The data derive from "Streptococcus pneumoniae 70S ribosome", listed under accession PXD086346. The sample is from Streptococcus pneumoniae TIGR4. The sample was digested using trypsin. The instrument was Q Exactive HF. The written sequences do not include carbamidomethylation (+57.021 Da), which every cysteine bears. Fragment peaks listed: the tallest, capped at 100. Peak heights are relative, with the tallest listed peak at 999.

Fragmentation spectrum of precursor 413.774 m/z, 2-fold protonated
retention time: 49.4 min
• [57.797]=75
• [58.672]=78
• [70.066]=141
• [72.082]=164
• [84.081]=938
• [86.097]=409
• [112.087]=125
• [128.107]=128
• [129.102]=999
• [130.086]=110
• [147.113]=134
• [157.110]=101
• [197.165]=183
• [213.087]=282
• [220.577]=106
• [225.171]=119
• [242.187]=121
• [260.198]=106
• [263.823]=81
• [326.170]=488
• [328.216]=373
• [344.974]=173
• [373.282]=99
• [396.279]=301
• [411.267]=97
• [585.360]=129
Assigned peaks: 147.113 y1 +K, 260.198 y2 +I, 373.282 y3 +I, 585.360 y5 +PD, 242.187 b2 +KL, 129.102 y1-H2O, 130.086 y1-NH3, 326.170 int. LPD, 70.066 P immonium, 84.081 K-NH3 immonium, 86.097 L/I immonium
Peptide matches: {"KLPDIIK": "98%"}
Backbone bonds with an ion: 4 of 6
From protein: Ascorbate-specific PTS system EIIC component (SP_2129, A0A0H2USF7)
Protein's organism: Streptococcus pneumoniae
Measured neutral mass: 825.533 Da